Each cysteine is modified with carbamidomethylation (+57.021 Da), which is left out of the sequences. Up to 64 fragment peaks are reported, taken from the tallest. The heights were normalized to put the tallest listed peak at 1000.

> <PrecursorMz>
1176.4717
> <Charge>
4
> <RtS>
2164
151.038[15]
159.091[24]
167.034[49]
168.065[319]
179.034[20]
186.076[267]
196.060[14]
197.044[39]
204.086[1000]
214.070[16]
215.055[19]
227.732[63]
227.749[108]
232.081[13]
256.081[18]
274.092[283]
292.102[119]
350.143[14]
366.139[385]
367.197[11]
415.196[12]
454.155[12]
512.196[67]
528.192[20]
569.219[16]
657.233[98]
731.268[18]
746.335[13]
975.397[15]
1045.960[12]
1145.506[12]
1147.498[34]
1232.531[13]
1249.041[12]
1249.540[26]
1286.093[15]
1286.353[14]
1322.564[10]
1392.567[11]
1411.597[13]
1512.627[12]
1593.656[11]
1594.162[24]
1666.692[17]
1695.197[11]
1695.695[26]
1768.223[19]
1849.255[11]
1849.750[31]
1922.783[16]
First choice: LDWLGNCSGLNDESYGYK with an N-glycan of about 2612 Da, composition not settled - high
Precursor neutral mass: 4701.858 Da
Assignments:
immonium W	159.09
HexNAc-2H2O oxonium	168.07
HexNAc-H2O oxonium	186.08
HexNAc oxonium	204.09
NeuAc-H2O oxonium	274.09
NeuAc oxonium	292.10
HexHexNAc oxonium	366.14
y3+	367.20
b3+	415.20
HexHexNAcFuc oxonium	512.20
Hex2HexNAc oxonium	528.19
HexHexNAcNeuAc oxonium	657.23
y6+	746.34
y8+	975.40
Y0++	1045.96
y10+	1145.51
Y1++	1147.50
y11+	1232.53
Y2++	1249.04
Y2++ isotope	1249.54
y12+	1392.57

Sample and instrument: The protease used was trypsin. Precursors were fragmented using HCD.